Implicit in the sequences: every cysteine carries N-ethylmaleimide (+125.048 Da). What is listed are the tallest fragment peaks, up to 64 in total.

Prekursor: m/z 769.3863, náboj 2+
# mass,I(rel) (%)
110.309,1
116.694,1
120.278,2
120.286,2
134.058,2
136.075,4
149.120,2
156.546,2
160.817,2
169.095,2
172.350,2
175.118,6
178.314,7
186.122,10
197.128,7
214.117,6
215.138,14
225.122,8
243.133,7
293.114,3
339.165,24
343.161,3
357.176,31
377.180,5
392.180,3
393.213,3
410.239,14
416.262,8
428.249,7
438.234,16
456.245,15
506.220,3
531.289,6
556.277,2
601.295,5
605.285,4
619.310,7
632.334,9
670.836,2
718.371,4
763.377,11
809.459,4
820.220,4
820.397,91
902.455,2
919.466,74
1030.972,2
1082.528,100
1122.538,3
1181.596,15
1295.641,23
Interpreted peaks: y9 at 1082.528, y7 at 820.397, y8 at 919.466, b3 at 357.176, b3-H2O at 339.165, y11 at 1295.641, b4-H2O at 438.234, b4 at 456.245, y10 at 1181.596, a2 at 215.138, y6 at 763.377, NV-CO internal at 186.122, y5 at 632.334, y3 at 416.262, b2-H2O at 225.122, a4 at 428.249, b2 at 243.133, b5 at 619.310, NV internal at 214.117, y1 at 175.118, y4 at 531.289, NVY internal at 377.180, b5-H2O at 601.295, immonium Y at 136.075, b6 at 718.371
Best candidate: EINVYVGMTDLQR
Probability correct: 0.99
PTMs: none; Formula: C66H108N18O22S; Monoisotopic mass: 1536.7606 Da; Mass error: -1.7 ppm; Precursor neutral mass: 1536.758 Da

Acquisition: The study covers Yarrowia lipolytica and Rhodotorula toruloides. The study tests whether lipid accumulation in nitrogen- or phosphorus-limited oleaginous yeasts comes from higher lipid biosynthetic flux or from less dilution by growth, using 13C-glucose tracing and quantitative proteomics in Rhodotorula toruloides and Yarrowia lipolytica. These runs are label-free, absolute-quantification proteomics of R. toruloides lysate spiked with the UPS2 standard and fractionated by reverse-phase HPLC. Conditions of this sample: strain: IFO0880; material: cells; method: label-free data-dependent acquisition, Orbitrap Fusion Lumos. The protein sample was treated with trypsin for digestion. Peptide fragmentation: HCD.